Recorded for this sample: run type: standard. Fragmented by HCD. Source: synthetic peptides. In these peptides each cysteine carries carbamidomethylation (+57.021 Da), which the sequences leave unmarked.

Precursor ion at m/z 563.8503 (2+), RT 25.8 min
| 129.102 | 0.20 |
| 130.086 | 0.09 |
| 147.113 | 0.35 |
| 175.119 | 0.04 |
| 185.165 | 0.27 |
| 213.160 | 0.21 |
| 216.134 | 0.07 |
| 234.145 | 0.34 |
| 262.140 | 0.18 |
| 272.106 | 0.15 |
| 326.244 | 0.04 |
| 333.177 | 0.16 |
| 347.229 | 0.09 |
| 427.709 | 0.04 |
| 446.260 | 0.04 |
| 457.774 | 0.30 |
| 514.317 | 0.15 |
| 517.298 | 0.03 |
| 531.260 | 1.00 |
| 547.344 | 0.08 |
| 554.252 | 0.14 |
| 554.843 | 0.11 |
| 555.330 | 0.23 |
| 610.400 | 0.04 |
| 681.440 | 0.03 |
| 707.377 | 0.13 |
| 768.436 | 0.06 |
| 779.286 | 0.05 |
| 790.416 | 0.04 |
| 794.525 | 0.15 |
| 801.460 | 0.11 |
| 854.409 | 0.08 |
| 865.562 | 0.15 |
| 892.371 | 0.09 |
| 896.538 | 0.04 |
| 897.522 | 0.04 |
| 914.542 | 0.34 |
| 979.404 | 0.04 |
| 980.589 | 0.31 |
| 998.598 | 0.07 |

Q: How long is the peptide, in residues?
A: The peptide has 10 residues.

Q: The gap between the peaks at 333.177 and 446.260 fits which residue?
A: The gap equals 113.083 and corresponds to leucine or isoleucine (L/I), which has a residue mass of 113.084.

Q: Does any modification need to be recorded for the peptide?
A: No, none to report.

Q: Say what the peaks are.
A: [(147.113, "y1"), (262.140, "y2"), (333.177, "y3"), (446.260, "y4"), (517.298, "y5"), (801.460, "y7"), (914.542, "y8"), (457.774, "y8^2+"), (514.317, "y9^2+"), (213.160, "b2"), (326.244, "b3"), (610.400, "b5"), (681.440, "b6"), (794.525, "b7"), (865.562, "b8"), (980.589, "b9"), (129.102, "y1-18"), (130.086, "y1-17"), (896.538, "y8-18"), (897.522, "y8-17"), (185.165, "a2"), (554.843, "precursor-18^2+")]

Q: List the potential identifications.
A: VILQRALADK
Confidence: 0.99
Alternatives: none found

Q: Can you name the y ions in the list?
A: y1, y2, y3, y4, y5, y7, y8 and y9.

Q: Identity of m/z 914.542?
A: Assignment for m/z 914.542: y8, i.e. the last 8 residues (LQRALADK), charge 1+.